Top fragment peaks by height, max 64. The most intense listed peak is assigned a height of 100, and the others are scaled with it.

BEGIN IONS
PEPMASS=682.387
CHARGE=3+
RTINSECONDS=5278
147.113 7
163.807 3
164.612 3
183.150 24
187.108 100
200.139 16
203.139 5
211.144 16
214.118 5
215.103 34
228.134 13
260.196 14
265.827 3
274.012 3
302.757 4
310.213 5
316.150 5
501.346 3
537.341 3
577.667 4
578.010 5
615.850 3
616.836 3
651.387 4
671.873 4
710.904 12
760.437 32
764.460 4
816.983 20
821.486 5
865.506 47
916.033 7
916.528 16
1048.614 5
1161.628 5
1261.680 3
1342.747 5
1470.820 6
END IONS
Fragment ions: 147.113 y1 +K, 260.196 y2 +L, 710.904 y11(2+), 760.437 y12(2+) +V, 816.983 y13(2+) +L, 865.506 y14(2+) +P, 916.033 y15(2+) +T, 215.103 b2 +DV, 316.150 b3 +T, 187.108 a2, 183.150 internal PL-28, 200.139 internal QV-28, 211.144 internal PL, 228.134 internal QV, 310.213 internal PLV, 916.528 y15(2+) 13C
Assignment: DVTPLVEIYRQVMLQLK, probability 99%
Modified residues: none
Calculated monoisotopic mass: 2044.1391 Da
Matched intensity: 80%
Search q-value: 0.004
From protein: Fat-body protein 1 (Fbp1, Q04691)
Location: 910-926
Taxon: Drosophila melanogaster
Peptide ends: one end was not made by the enzyme
Residues the ladder does not order: D1-V2, E7-Q15

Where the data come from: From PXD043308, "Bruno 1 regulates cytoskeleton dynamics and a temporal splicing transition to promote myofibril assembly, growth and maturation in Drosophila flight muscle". Organism: Drosophila melanogaster. Sample conditions: material: flight muscle. Digestion: trypsin. MS2 spectra: HCD, acquired on Q Exactive HF.